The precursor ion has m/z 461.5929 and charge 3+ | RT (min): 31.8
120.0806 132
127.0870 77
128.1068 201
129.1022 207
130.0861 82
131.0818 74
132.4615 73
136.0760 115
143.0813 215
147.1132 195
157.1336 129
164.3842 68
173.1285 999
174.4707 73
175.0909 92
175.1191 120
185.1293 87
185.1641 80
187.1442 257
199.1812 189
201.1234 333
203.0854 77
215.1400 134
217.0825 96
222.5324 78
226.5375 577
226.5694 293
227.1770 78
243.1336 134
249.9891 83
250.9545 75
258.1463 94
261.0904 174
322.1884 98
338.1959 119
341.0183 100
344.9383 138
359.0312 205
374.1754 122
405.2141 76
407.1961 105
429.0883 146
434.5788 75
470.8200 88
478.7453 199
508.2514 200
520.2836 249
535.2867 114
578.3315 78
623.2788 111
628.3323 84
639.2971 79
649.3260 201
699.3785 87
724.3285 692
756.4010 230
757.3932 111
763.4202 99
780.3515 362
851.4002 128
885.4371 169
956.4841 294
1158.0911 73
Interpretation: VTLLAEGAHGSLSK
Match probability: 99%
Modified residues: none; Error: +0.2 ppm; Intensity explained: 29%; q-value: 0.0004; Residues the ladder does not order: V1-T2, A8-S13
Marked peaks:
173.1285: a2
201.1234: b2
956.4841: y10
756.4010: y8
129.1022: y1-H2O
478.7453: y10++
147.1132: y1
885.4371: y9
535.2867: y11++
258.1463: int(GSL)
699.3785: y7
130.0861: y1-NH3

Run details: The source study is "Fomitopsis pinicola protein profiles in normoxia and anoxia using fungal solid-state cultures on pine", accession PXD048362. Species: Fomitopsis pinicola. Protease used: trypsin. Instrument = Orbitrap Exploris 480.